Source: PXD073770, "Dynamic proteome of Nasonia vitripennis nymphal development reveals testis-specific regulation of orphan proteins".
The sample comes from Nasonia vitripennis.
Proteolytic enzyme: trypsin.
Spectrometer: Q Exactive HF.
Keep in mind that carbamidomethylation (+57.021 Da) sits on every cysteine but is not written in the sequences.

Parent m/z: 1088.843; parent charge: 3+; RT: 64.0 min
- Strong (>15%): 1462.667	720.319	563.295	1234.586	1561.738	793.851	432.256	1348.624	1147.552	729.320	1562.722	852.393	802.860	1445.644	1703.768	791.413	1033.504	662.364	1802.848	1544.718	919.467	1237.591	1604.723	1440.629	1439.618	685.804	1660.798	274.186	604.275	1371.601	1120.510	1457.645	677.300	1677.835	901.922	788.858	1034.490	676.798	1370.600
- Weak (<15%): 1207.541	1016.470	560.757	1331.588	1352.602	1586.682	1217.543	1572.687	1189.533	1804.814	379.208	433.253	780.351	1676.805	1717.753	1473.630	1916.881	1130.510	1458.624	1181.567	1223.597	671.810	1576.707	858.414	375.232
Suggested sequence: LQHLNHDDFSYSFVVNNSNNQEVMGTVR (99%)
PTMs: none
Bond coverage: 20 of 27
Protein match: Tyrosinase copper-binding domain-containing protein (100116823, A0A7M6UVN2)
Species: Nasonia vitripennis
Measured neutral mass: 3263.507 Da
Peaks accounted for:
| m/z | ion |
|---|---|
| 1462.667 | y13 |
| 720.319 | b12-18^2+ |
| 563.295 | y5 |
| 1234.586 | y11 |
| 1561.738 | y14 |
| 793.851 | b13-18^2+ |
| 432.256 | y4 |
| 1348.624 | y12 |
| 1147.552 | y10 |
| 729.320 | b12^2+ |
| 852.393 | b14^2+ |
| 802.860 | b13^2+ |
| 1445.644 | b25^2+ |
| 1703.768 | b14 |
| 791.413 | y7 |
| 1033.504 | y9 |
| 662.364 | y6 |
| 1802.848 | b15 |
| 1544.718 | y14-17 |
| 919.467 | y8 |
| 1604.723 | b13 |
| 1440.629 | b12-17 |
| 1439.618 | b12-18 |
| 685.804 | b11^2+ |
| 1660.798 | y15 |
| 274.186 | y2 |
| 604.275 | b10^2+ |
| 1371.601 | b11 13C |
| 1120.510 | b9 |
| 1457.645 | b12 |
| 677.300 | b11-17^2+ |
| 901.922 | b15^2+ |
| 676.798 | b11-18^2+ |
| 1370.600 | b11 |
| 1207.541 | b10 |
| 1016.470 | y9-17 |
| 560.757 | b9^2+ |
| 1331.588 | y12-17 |
| 1352.602 | b11-18 |
| 1586.682 | b13-18 |
| 1217.543 | y11-17 |
| 1189.533 | b10-18 |
| 379.208 | b3 |
| 1916.881 | b16 |
| 1130.510 | y10-17 |
| 1576.707 | a13 |
| 858.414 | b7 |
| 375.232 | y3 |